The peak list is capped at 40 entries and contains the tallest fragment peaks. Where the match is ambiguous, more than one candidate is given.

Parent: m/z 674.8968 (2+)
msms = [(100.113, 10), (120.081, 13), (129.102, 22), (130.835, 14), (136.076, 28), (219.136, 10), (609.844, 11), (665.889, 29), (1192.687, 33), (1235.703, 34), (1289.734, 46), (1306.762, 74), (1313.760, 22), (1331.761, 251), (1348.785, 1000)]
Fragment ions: y9 at 1192.687 | parent-H2O++ at 665.889 | parent at 1348.785 | imm. F at 120.081 | imm. Y at 136.076
Peptide: RPFERRLYVL
Estimated probability: 60%
Alternative assignments: something else (prob. 40%)

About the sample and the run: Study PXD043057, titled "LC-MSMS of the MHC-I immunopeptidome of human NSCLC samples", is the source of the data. The biological source of the sample is Homo sapiens. The spectra come from peptides that were not subjected to protease digestion. Instrument: orbitrap.